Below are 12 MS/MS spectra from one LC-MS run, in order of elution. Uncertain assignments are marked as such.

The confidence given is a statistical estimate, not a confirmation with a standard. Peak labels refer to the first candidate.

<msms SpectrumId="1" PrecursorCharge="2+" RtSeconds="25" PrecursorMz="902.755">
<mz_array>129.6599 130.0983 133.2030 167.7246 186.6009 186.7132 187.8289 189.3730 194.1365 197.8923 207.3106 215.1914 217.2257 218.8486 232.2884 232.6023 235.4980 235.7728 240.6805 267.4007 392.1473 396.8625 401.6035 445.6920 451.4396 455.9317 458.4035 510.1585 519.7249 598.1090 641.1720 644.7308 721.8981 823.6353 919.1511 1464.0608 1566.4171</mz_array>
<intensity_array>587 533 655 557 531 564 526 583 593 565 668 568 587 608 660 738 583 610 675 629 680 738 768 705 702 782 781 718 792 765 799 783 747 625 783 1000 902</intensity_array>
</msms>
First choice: no reliable match

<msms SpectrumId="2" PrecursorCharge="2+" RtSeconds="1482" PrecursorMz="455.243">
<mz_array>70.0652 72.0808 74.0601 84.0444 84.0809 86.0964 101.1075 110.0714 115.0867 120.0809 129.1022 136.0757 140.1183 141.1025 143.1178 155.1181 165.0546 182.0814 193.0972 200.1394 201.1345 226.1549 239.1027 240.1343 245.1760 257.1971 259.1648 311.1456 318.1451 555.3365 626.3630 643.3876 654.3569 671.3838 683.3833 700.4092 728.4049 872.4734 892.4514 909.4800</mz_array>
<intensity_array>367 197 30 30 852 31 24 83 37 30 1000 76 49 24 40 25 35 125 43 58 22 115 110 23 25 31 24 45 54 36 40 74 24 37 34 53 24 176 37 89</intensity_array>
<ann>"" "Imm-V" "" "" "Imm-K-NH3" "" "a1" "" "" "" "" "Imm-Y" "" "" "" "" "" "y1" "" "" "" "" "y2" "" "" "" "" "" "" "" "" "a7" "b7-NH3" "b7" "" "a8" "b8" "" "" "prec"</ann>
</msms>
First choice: KSKGGNVGY (85%) or KKVWEGY (5%)
More than one sequence is compatible with the scan.

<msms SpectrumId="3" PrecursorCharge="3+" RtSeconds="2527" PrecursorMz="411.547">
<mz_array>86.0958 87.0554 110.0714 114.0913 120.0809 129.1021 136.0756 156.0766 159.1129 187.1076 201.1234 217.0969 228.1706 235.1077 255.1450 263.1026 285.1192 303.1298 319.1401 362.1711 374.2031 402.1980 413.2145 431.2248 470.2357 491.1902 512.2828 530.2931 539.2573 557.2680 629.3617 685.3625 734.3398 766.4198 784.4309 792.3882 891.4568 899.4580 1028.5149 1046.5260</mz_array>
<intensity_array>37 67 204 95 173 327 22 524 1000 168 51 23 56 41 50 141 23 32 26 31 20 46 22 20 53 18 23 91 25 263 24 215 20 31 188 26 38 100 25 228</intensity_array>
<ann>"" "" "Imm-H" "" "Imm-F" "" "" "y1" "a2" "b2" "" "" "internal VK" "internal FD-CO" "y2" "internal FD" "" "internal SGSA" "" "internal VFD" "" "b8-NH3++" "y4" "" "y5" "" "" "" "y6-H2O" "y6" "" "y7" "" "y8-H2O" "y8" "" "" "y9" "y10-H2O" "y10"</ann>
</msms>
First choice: SVFDVKSGSAVH (99%)

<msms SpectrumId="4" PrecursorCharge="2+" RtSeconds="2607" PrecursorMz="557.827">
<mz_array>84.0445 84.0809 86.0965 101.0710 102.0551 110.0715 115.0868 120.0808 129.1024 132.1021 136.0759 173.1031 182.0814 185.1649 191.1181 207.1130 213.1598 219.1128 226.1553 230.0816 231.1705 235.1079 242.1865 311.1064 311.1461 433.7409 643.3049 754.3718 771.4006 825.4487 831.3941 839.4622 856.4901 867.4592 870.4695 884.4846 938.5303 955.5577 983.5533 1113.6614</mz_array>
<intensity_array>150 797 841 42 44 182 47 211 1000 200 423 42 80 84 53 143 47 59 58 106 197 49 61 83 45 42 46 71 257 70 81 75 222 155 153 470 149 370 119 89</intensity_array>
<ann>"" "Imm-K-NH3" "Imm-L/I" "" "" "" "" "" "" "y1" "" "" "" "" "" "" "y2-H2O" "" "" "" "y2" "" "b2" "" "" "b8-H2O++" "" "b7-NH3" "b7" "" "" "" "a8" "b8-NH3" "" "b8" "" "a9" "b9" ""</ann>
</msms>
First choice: KIKDNGDLVL (90%)

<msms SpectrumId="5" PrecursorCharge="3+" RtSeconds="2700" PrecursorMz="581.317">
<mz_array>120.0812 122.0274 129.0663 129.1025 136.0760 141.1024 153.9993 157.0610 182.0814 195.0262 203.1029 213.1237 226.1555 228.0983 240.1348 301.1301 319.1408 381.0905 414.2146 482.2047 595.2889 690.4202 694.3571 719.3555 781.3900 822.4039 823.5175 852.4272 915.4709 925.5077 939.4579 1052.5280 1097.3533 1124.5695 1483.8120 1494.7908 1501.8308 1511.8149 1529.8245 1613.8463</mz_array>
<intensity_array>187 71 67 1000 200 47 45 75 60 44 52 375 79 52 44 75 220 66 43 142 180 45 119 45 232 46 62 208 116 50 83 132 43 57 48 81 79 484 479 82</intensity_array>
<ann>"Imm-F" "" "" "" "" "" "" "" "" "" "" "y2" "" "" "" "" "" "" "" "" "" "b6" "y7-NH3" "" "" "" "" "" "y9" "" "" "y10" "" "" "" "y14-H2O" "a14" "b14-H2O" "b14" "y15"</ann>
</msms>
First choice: KTTFIVHGFRPTGSPP (90%)

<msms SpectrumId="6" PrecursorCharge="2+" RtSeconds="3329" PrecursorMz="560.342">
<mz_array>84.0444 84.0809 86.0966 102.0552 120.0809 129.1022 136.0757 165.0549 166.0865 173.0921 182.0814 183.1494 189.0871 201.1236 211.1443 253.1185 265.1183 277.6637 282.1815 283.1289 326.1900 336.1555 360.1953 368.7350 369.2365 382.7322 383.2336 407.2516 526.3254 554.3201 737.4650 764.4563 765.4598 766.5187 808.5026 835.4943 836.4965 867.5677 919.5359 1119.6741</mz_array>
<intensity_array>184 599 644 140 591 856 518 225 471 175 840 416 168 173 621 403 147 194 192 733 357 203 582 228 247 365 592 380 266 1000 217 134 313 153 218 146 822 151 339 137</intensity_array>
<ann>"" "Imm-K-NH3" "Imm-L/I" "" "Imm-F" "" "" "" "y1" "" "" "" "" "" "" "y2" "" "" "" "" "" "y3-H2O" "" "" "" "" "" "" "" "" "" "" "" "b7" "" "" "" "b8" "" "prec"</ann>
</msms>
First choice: KIKLPSVTSF (90%)
Apparently also in the isolation window: RIHFPLATY (2+), giving 182.0814 = y1, 283.1289 = y2, 407.2516 = b3, 554.3201 = b4, 764.4563 = b6, 835.4943 = b7

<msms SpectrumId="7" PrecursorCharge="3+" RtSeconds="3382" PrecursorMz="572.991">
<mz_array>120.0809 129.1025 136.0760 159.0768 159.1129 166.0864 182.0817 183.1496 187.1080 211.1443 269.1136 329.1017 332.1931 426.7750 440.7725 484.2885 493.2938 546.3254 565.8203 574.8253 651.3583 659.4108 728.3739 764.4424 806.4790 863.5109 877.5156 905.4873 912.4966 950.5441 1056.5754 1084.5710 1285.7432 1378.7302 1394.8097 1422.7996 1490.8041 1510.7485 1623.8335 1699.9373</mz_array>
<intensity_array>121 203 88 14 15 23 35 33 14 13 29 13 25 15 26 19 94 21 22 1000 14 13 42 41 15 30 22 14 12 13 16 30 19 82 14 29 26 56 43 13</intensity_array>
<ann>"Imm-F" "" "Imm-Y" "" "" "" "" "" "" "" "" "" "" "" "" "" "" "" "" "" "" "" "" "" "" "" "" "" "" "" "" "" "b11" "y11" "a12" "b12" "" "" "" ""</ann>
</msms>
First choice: KPIPGYIVRNFHYL (60%)
Apparently also in the isolation window: VKEFSHIAFLTIKGAG (3+), giving 332.1931 = y4, 546.3254 = y6, 659.4108 = y7, 728.3739 = b6, 806.4790 = y8, 877.5156 = y9, 912.4966 = b8, 1490.8041 = y14

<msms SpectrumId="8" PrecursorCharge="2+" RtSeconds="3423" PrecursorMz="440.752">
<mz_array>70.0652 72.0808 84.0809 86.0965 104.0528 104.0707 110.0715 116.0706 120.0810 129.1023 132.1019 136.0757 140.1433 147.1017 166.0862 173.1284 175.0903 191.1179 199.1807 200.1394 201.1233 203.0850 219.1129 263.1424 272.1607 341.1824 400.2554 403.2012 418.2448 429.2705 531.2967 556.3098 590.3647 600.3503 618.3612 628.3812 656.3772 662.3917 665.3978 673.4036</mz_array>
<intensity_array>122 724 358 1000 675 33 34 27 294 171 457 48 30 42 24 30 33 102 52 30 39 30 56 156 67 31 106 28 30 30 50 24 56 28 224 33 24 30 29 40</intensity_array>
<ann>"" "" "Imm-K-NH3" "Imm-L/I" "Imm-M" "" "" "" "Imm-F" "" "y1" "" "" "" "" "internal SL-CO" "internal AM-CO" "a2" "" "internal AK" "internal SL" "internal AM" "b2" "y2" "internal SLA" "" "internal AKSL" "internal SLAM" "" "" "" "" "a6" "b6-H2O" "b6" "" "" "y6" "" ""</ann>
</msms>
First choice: FAKSLAML (85%)

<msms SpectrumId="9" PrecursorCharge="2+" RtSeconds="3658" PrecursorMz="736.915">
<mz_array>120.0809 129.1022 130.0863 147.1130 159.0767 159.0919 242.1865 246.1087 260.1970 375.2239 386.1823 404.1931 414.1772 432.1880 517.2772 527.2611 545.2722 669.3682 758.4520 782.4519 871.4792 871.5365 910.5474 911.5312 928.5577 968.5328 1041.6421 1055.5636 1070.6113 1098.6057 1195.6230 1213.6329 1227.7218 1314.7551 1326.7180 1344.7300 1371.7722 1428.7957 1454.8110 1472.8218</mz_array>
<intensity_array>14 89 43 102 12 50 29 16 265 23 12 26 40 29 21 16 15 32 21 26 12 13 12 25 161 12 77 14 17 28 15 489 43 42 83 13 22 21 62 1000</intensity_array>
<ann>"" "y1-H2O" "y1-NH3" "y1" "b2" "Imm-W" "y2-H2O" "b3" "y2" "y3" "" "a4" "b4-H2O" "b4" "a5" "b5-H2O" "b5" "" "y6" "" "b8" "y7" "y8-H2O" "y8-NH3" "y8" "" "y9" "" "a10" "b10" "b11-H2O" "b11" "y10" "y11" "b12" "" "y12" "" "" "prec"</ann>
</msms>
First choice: TGSWIGLRNLDLK (99%)

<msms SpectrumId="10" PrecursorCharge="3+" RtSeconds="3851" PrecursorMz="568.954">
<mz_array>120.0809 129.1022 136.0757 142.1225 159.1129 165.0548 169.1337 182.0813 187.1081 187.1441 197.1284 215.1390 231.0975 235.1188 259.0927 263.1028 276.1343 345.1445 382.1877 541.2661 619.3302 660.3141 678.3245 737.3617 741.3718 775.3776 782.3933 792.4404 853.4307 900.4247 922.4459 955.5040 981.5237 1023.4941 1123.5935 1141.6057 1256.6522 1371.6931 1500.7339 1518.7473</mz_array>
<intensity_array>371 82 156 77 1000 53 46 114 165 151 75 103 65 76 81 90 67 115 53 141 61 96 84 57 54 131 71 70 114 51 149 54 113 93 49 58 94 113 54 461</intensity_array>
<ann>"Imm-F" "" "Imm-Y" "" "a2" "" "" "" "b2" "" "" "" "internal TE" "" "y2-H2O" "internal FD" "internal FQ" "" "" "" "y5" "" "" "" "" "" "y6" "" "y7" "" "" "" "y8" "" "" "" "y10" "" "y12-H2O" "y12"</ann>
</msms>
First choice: SVFDFQKAYKLTEE (99%)
Apparently also in the isolation window: LTFPHPVYY (2+), giving 182.0813 = y1, 215.1390 = b2, 345.1445 = y2, 541.2661 = y4, 678.3245 = y5, 775.3776 = y6, 792.4404 = b7, 922.4459 = y7, 955.5040 = b8, 1023.4941 = y8

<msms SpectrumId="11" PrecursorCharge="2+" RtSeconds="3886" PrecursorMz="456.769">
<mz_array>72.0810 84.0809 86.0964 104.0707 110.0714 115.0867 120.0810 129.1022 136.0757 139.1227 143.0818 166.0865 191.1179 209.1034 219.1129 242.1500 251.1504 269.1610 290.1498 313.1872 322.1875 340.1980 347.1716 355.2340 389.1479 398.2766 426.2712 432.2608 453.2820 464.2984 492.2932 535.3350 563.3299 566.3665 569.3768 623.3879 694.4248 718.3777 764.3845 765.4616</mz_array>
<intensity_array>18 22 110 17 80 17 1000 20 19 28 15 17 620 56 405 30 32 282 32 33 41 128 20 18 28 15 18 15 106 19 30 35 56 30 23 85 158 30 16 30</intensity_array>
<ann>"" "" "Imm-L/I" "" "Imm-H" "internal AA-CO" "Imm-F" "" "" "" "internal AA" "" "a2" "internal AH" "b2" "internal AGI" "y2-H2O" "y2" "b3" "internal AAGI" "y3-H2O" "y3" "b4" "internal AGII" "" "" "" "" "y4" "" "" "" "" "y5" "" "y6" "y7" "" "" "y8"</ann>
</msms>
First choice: FAAGIIAHL (99%)

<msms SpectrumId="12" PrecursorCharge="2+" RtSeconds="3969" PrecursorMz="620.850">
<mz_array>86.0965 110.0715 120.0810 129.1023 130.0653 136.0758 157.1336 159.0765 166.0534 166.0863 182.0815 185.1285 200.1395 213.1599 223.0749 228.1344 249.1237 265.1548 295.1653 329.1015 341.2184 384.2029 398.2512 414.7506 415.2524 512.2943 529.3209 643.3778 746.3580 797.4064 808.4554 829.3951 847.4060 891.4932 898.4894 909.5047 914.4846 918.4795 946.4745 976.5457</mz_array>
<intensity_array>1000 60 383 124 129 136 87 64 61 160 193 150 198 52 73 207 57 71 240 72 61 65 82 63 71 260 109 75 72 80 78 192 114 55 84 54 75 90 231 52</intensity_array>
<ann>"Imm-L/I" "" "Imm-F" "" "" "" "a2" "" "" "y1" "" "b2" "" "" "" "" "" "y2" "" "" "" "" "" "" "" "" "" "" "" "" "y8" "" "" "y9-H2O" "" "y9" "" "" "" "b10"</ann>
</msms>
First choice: IAFTGSGKTLVF (90%)

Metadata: Organisms in this study: Homo sapiens and Human immunodeficiency virus 1. Recorded for this sample: strain: CD4.221-C*12:02; material: B lymphoblastoid cells; treatment: HIV-1 NL4-3 PolV472A infection; genotype: virus Pol V472A mutant; time: 3 days post infection; extract: HLA class I peptides (W6/32 immunoprecipitation); fraction: even fraction pool. Digestion: none; peptides measured without protease treatment. Tandem mass spectra were obtained on Q Exactive HF.